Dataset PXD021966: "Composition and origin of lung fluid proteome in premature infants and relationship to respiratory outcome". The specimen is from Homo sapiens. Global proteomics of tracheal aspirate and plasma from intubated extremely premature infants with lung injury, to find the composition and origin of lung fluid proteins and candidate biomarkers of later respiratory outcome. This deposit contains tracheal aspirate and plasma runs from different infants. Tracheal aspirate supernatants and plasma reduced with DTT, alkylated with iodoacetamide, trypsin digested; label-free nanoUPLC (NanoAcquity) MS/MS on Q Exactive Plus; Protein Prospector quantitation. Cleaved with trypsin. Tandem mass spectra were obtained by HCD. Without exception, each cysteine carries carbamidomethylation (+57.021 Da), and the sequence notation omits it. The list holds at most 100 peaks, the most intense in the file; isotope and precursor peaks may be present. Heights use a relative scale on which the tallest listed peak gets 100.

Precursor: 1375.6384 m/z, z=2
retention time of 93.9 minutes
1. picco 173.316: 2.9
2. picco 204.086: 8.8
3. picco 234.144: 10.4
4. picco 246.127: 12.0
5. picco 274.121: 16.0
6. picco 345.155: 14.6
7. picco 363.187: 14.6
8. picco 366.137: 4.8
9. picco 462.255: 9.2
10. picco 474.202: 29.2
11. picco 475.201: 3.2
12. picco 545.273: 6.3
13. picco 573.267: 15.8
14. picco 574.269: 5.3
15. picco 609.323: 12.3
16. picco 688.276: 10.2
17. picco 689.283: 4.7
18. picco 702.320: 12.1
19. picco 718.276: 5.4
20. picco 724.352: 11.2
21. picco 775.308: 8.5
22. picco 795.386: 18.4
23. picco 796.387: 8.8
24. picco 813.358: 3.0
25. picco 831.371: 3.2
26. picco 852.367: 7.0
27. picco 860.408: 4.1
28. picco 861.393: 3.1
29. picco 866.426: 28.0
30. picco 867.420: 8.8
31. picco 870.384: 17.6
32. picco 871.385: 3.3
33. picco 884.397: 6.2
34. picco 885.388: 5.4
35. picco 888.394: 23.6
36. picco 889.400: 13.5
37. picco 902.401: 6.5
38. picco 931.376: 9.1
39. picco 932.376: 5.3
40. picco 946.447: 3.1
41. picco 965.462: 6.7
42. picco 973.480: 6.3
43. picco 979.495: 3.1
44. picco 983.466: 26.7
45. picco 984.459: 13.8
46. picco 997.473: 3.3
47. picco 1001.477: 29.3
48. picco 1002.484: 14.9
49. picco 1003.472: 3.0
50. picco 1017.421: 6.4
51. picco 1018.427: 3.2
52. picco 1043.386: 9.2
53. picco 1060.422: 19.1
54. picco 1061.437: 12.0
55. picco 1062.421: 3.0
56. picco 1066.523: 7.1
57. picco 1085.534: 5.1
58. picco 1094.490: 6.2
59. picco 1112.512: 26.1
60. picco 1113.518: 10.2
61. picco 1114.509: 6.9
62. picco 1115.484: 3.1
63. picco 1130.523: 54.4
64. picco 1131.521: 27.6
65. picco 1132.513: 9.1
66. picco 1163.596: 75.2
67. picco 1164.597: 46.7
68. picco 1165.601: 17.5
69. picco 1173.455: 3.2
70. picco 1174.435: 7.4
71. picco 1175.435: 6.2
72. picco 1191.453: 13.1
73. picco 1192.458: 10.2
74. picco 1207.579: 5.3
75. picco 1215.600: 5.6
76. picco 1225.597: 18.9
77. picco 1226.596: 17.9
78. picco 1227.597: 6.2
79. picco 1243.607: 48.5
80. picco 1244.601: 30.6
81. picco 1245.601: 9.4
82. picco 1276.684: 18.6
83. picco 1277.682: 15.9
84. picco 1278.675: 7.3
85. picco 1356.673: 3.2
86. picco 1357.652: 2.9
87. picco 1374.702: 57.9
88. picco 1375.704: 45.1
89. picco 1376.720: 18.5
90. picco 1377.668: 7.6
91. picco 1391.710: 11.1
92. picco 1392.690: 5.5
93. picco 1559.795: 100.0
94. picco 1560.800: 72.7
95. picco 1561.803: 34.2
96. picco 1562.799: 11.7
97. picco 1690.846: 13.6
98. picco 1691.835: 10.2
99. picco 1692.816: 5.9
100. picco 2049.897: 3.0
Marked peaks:
y2	234.144
a2	246.127
b2	274.121
b3	345.155
y3	363.187
y4	462.255
b4	474.202
b4 iso1	475.201
a5	545.273
b5	573.267
b5 iso1	574.269
y5	609.323
b6	702.320
y6	724.352
y7	795.386
y7 iso1	796.387
y8	866.426
b8	931.376
b8 iso1	932.376
y9	979.495
b9-NH3	1043.386
b9	1060.422
y10	1066.523
y21-NH3++	1130.523
y11	1163.596
y11 iso1	1164.597
y11 iso2	1165.601
b10-H2O	1173.455
b10-NH3	1174.435
b10-NH3 iso1	1175.435
b10	1191.453
b10 iso1	1192.458
y12	1276.684
y12 iso1	1277.682
y12 iso2	1278.675
y13	1391.710
y15	1559.795
y15 iso1	1560.800
y15 iso2	1561.803
y15 iso3	1562.799
y16	1690.846
y16 iso1	1691.835
Rank 1: CIAEVENDEMPADLPSLAADFVESK
Estimated confidence: confident
PTMs: only the fixed ones | Formula: C117H184N28O44S2 | Backbone bonds with an ion: 20 of 24 | Protein: Albumin (ALB, P02768) | Neutral mass: 2749.262 Da | Specificity: one end was not made by the enzyme